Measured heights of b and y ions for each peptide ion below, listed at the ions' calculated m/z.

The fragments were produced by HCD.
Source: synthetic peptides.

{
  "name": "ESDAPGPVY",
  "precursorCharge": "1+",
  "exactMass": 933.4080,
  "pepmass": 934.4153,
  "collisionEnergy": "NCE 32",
  "peaks": [[532.277,10000,"y5+"],[378.202,4390,"y3+"],[435.224,1942,"y4+"],[332.109,923,"b3+"],[603.314,630,"y6+"],[281.150,528,"y2+"],[403.146,343,"b4+"],[500.199,199,"b5+"],[753.341,190,"b8+"],[557.220,150,"b6+"],[217.082,71,"b2+"],[182.081,65,"y1+"]]
}

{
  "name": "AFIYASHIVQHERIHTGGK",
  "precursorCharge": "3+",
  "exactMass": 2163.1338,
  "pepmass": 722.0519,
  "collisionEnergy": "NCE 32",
  "peaks": [[916.979,10000,"y16++"],[219.113,6436,"b2+"],[835.448,4338,"y15++"],[799.929,3252,"y14++"],[973.521,2788,"y17++"],[1261.676,2676,"y11+"],[687.884,2273,"y12++"],[756.413,2255,"y13++"],[1162.608,1802,"y10+"],[147.113,1707,"y1+"],[261.156,1483,"y3+"],[362.203,1357,"y4+"],[332.197,1356,"b3+"],[631.342,781,"y11++"],[204.134,720,"y2+"],[1961.014,652,"b17+"]]
}

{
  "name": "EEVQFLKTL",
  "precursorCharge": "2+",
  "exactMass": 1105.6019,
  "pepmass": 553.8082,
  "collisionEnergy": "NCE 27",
  "peaks": [[621.397,10000,"y5+"],[361.245,9131,"y3+"],[259.092,9102,"b2+"],[233.150,6670,"y2+"],[749.456,6221,"y6+"],[848.524,4736,"y7+"],[474.329,4600,"y4+"],[132.102,2568,"y1+"],[358.161,1643,"b3+"],[633.288,1593,"b5+"],[424.766,1498,"y7++"],[975.515,1326,"b8+"],[746.372,1256,"b6+"],[486.219,1144,"b4+"],[375.231,570,"y6++"],[977.567,364,"y8+"],[874.467,263,"b7+"],[489.287,233,"y8++"],[437.737,100,"b7++"]]
}

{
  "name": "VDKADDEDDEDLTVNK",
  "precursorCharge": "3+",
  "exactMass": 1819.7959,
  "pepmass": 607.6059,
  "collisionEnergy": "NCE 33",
  "peaks": [[261.156,10000,"y2+"],[461.272,9785,"y4+"],[689.383,7510,"y6+"],[529.262,5796,"b5+"],[360.224,4895,"y3+"],[147.113,4561,"y1+"],[574.356,3997,"y5+"],[644.289,3135,"b6+"],[818.425,3049,"y7+"],[1003.385,2267,"b9+"],[933.452,1954,"y8+"],[888.358,1688,"b8+"],[215.103,1617,"b2+"],[861.371,1471,"y15++"],[1247.455,1459,"b11+"],[444.683,1349,"b8++"],[1048.479,1071,"y9+"],[414.235,1033,"b4+"],[502.196,978,"b9++"],[131.081,699,"y2++"],[624.231,681,"b11++"],[387.169,659,"b7++"],[172.102,396,"b3++"]]
}

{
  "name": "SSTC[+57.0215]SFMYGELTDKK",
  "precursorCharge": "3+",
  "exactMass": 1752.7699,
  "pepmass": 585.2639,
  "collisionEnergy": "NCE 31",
  "peaks": [[790.430,10000,"y7+"],[953.494,7446,"y8+"],[739.836,6777,"y12++"],[275.208,5879,"y2+"],[659.821,5464,"y11++"],[175.071,4922,"b2+"],[604.366,4487,"y5+"],[1084.534,3938,"y9+"],[491.282,3806,"y4+"],[477.251,2908,"y8++"],[1318.635,2145,"y11+"],[733.409,1873,"y6+"],[147.113,1837,"y1+"],[542.771,1747,"y9++"],[616.305,1652,"y10++"],[390.235,1588,"y3+"],[1231.603,1454,"y10+"],[395.719,1292,"y7++"],[246.145,973,"y4++"],[833.876,909,"y14++"],[302.687,721,"y5++"],[670.250,284,"b6+"]]
}

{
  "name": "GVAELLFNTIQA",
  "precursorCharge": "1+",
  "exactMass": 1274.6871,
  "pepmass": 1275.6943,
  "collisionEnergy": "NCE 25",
  "peaks": [[945.504,10000,"b9+"],[730.413,8501,"b7+"],[583.345,8042,"b6+"],[1058.588,7251,"b10+"],[844.456,2279,"b8+"],[470.261,2028,"b5+"]]
}

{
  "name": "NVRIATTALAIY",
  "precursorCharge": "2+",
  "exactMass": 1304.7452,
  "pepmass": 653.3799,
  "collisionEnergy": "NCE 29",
  "peaks": [[1011.595,10000,"b10+"],[470.782,5366,"b9++"],[827.473,5151,"b8+"],[414.240,4929,"b8++"],[182.081,2886,"y1+"],[506.301,2642,"b10++"],[295.165,2502,"y2+"],[940.557,2478,"b9+"],[1124.679,770,"b11+"],[554.341,739,"b5+"],[756.436,531,"b7+"],[562.843,281,"b11++"],[378.722,275,"b7++"],[655.389,223,"b6+"],[483.304,189,"b4+"],[214.119,163,"b2+"],[366.202,111,"y3+"]]
}

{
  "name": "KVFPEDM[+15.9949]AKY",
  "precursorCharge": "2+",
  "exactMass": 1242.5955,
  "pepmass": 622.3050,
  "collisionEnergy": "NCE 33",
  "peaks": [[869.371,10000,"y7+"],[1016.439,6860,"y8+"],[375.239,4133,"b3+"],[435.189,2835,"y7++"],[310.176,2516,"y2+"],[643.276,2400,"y5+"],[934.434,2359,"b8+"],[228.171,2315,"b2+"],[528.249,1644,"y4+"],[1115.508,1518,"y9+"],[716.361,1473,"b6+"],[182.081,1366,"y1+"],[508.723,1306,"y8++"],[772.318,967,"y6+"],[381.213,799,"y3+"],[863.397,756,"b7+"],[531.768,327,"b9++"]]
}

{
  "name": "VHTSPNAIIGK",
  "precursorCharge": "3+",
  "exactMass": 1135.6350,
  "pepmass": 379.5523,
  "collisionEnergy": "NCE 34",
  "peaks": [[204.134,10000,"y2+"],[317.218,7012,"y3+"],[237.135,4636,"b2+"],[425.214,4226,"b4+"],[147.113,2544,"y1+"],[636.310,1984,"b6+"],[338.182,1479,"b3+"],[430.302,1130,"y4+"],[707.347,937,"b7+"],[501.340,867,"y5+"],[522.267,379,"b5+"],[261.637,252,"b5++"]]
}

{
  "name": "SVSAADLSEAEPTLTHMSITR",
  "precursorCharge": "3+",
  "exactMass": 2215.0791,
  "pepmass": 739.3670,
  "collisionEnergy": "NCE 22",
  "peaks": [[1015.497,10000,"y19++"],[786.888,6279,"y14++"],[900.943,5015,"y16++"],[936.462,4033,"y17++"],[743.372,2175,"y13++"],[187.108,2028,"b2+"],[843.430,1918,"y15++"],[971.981,1853,"y18++"],[678.851,1849,"y12++"],[578.811,1214,"y10++"],[643.332,858,"y11++"],[1156.614,764,"y10+"],[644.325,652,"b7+"],[531.241,632,"b6+"],[274.140,616,"b3+"],[416.214,567,"b5+"],[731.357,390,"b8+"],[345.177,269,"b4+"],[1285.657,266,"y11+"],[744.382,148,"y6+"],[845.430,135,"y7+"]]
}

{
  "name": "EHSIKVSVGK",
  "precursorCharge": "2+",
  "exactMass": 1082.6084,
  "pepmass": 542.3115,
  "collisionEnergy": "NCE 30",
  "peaks": [[817.514,10000,"y8+"],[267.109,7744,"b2+"],[477.790,4536,"y9++"],[204.134,3804,"y2+"],[617.398,2734,"y6+"],[390.235,2474,"y4+"],[730.482,2402,"y7+"],[489.303,1587,"y5+"],[354.141,1560,"b3+"],[147.113,1525,"y1+"],[880.489,894,"b8+"],[303.203,889,"y3+"],[937.510,696,"b9+"],[467.225,390,"b4+"],[595.320,269,"b5+"],[409.261,264,"y8++"],[781.420,233,"b7+"]]
}

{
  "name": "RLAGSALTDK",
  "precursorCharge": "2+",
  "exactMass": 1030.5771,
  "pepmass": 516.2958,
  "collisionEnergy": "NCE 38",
  "peaks": [[147.113,10000,"y1+"],[556.320,9541,"b6+"],[885.479,5327,"b9+"],[262.140,4841,"y2+"],[669.404,4717,"b7+"],[363.187,2708,"y3+"],[485.283,1875,"b5+"],[770.452,1781,"b8+"],[398.251,638,"b4+"]]
}